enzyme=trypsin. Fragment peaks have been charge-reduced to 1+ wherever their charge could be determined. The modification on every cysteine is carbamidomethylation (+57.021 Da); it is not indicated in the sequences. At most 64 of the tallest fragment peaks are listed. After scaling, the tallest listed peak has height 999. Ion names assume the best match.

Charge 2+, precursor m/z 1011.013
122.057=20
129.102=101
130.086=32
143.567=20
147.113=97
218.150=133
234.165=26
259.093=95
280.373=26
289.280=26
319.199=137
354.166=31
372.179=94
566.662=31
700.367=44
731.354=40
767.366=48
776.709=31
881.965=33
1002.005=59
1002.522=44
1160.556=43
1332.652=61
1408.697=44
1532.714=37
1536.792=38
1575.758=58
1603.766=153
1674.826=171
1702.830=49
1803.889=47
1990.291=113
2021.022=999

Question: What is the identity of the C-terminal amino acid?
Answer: Lysine (K).

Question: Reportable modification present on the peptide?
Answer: Nope.

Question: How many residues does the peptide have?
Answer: 18 residues.

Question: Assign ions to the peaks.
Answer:
129.10,y1-H2O
130.09,y1-NH3
147.11,y1
218.15,y2
259.09,b2
319.20,y3
354.17,b3-H2O
372.18,b3
731.35,b12^2
881.97,y16^2
1002.01,prec-H2O^2
1332.65,b11
1408.70,y13
1532.71,b13
1536.79,y14
1603.77,b14
1702.83,b15
1803.89,b16
2021.02,prec

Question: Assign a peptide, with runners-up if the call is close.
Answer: EELLQTFAREDEAAVTAK, confident, 99%

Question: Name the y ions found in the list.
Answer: y1, y2, y3, y13, y14 and y16.

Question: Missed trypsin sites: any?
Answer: The count is 1, after R9.